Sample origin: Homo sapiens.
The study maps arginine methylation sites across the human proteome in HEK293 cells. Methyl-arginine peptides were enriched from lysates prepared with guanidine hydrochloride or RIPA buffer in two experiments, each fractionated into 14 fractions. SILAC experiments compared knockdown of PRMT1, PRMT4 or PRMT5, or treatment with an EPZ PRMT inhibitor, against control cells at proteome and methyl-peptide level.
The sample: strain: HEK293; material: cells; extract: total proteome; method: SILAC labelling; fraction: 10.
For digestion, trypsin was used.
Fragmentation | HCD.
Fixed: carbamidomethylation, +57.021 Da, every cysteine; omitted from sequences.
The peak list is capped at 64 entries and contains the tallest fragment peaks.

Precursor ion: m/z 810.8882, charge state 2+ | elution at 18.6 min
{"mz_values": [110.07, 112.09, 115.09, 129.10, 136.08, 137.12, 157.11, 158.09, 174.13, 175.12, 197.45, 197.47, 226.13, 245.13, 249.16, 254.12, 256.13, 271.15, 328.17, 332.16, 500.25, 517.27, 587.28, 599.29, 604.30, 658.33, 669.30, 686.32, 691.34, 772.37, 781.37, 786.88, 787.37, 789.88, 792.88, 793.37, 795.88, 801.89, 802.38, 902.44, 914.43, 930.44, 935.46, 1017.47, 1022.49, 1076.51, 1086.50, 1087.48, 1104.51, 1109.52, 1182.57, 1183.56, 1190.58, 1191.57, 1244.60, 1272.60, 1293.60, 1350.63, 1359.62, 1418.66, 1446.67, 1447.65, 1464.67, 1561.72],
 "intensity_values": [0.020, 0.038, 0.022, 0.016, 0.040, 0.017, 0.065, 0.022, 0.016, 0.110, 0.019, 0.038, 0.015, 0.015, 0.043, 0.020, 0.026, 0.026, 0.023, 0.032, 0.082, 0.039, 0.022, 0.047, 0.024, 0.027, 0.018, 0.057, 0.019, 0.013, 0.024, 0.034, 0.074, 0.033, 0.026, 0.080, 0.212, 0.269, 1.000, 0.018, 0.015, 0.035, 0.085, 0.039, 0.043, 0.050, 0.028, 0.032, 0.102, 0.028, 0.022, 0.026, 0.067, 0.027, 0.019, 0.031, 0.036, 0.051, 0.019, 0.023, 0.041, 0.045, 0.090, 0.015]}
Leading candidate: RNGPSSSPFSSPASSR
Probability: 99%
Next best: none
PTMs: none; Chemical formula: C66H105N23O25; Mass error: -2.1 ppm; Bonds covered: 12 of 15; Order not shown by the fragments: P4-S5, P8-F9, P12-A13
Interpreted peaks:
m/z 175.12: y1
m/z 517.27: y5
m/z 604.30: y6
m/z 691.34: y7
m/z 935.46: y9
m/z 1022.49: y10
m/z 1109.52: y11
m/z 1293.60: y13
m/z 1350.63: y14
m/z 1464.67: y15
m/z 271.15: b2
m/z 328.17: b3
m/z 599.29: b6
m/z 686.32: b7
m/z 930.44: b9
m/z 1017.47: b10
m/z 1104.51: b11
m/z 1272.60: b13
m/z 1359.62: b14
m/z 1446.67: b15
m/z 157.11: y1-H2O
m/z 158.09: y1-NH3
m/z 245.13: y2-NH3
m/z 332.16: y3-NH3
m/z 500.25: y5-NH3
m/z 587.28: y6-NH3
m/z 1447.65: y15-NH3
m/z 254.12: b2-NH3
m/z 669.30: b7-NH3
m/z 1086.50: b11-H2O
m/z 1087.48: b11-NH3
m/z 1183.56: b12-H2O
m/z 658.33: a7
m/z 1076.51: a11
m/z 1244.60: a13
m/z 1418.66: a15
m/z 801.89: parent-H2O++
m/z 802.38: parent-NH3++
m/z 256.13: int(SPA)
m/z 112.09: imm R-NH3